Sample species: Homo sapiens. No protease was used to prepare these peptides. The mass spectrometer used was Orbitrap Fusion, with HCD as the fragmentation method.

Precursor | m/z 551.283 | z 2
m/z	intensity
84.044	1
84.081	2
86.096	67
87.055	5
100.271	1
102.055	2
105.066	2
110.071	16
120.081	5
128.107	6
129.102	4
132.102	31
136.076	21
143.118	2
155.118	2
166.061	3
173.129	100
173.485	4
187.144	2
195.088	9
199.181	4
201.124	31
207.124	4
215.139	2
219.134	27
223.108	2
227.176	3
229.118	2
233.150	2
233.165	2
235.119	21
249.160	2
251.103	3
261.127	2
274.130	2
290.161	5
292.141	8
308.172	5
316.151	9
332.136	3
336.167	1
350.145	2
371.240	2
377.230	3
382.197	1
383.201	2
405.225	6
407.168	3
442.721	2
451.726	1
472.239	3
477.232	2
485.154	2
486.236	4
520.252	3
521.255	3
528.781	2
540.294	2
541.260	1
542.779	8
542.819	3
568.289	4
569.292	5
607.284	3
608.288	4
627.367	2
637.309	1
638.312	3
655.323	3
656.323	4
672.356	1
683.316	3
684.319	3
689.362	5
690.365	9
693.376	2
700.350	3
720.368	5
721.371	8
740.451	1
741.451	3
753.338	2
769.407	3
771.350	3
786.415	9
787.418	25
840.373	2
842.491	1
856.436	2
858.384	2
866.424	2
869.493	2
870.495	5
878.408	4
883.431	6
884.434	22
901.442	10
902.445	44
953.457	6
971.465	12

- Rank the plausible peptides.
  SIDPHGLYSL
P(correct): 0.99
Lower-ranked matches: none

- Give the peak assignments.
  132.10 y1 | 219.13 y2 | 382.20 y3 | 689.36 y6 | 786.42 y7 | 901.44 y8 | 201.12 b2 | 316.15 b3 | 607.28 b6 | 720.37 b7 | 883.43 b8 | 173.13 a2 | 195.09 int. HG | 207.12 int. PH-CO | 223.11 int. YS-CO | 229.12 int. ID | 235.12 int. PH | 251.10 int. YS | 292.14 int. PHG | 308.17 int. HGL | 350.15 int. DPH | 405.23 int. PHGL | 407.17 int. DPHG | 568.29 int. PHGLY | 655.32 int. PHGLYS | 86.10 immonium L/I | 110.07 immonium H | 136.08 immonium Y

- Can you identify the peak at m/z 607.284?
  m/z 607.284 corresponds to b6, i.e. the first 6 residues (SIDPHG), charge 1+.

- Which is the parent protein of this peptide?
  Transcription regulator protein BACH1 (BACH1, O14867), residues 314 to 323.

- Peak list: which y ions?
  y1, y2, y3, y6, y7 and y8.